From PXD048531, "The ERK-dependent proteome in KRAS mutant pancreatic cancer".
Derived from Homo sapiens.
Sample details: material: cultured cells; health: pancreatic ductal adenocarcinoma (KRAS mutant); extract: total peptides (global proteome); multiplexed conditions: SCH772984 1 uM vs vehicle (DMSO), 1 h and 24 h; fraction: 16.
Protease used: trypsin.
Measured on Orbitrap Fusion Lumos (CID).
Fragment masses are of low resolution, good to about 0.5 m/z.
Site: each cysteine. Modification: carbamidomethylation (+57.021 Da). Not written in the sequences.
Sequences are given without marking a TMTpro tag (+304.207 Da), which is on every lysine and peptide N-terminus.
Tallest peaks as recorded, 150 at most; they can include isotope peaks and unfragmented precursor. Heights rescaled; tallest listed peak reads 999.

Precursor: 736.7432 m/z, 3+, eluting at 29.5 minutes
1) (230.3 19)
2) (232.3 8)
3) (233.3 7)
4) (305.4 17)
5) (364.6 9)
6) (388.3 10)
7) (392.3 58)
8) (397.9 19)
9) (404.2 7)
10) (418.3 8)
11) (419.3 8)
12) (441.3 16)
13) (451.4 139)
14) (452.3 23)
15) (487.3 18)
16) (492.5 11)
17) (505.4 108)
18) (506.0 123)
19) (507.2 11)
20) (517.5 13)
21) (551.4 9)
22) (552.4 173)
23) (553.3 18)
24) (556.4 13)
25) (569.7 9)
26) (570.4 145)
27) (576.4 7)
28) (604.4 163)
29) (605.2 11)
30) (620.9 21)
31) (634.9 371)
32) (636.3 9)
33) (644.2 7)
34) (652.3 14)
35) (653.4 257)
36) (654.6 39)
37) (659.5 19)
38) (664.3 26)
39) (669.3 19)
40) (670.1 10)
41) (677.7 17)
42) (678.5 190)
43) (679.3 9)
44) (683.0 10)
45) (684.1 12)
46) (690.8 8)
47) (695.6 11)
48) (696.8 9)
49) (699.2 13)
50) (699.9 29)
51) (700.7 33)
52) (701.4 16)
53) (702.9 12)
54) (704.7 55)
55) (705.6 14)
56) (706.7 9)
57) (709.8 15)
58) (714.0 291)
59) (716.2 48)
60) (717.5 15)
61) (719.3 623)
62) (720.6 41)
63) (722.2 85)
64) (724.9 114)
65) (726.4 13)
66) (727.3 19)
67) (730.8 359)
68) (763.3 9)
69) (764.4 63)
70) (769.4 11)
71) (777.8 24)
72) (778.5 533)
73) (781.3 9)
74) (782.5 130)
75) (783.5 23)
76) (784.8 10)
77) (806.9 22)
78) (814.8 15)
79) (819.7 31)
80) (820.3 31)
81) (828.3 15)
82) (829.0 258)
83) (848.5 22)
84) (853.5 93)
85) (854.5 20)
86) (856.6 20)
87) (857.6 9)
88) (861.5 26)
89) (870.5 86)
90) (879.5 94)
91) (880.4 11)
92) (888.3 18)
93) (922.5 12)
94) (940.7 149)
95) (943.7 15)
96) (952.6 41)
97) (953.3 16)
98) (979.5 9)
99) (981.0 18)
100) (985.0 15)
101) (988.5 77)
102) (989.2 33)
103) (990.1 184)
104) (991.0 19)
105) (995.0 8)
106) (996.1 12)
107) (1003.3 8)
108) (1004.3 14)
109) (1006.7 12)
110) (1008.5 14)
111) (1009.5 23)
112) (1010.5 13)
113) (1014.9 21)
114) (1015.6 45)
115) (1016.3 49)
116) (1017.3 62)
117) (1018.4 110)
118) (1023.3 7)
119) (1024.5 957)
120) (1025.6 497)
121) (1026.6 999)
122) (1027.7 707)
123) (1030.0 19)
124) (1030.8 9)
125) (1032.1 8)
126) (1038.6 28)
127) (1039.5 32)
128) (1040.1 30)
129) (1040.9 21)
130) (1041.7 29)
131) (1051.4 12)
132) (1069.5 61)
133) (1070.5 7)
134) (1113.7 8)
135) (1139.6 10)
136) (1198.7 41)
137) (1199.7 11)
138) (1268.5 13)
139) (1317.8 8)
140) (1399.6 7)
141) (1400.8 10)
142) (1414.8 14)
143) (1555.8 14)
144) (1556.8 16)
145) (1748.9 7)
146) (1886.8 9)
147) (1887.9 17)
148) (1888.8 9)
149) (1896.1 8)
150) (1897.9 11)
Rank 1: GKSEEESAETTK, probability 99%
Modifications: only the fixed ones; Error: -1.1 ppm; Intensity explained: 36%; Cleavages seen: 9 of 11; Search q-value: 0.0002; Species: Homo sapiens; Observed mass: 2207.208 Da
Peak annotations: 451.4 y1, 452.3 y1 iso1, 506.0 b4^2, 552.4 y2, 553.3 y2 iso1, 570.4 b5^2, 634.9 b6^2, 653.4 y3, 664.3 y9^2, 678.5 b7^2, 714.0 b8^2, 730.8 parent-H2O^3, 764.4 y4-H2O, 778.5 b9^2, 782.5 y4, 783.5 y4 iso1, 829.0 b10^2, 853.5 y5, 854.5 y5 iso1, 870.5 b11-H2O^2, 879.5 b11^2, 940.7 y6, 1069.5 y7, 1070.5 y7 iso1, 1198.7 y8, 1199.7 y8 iso1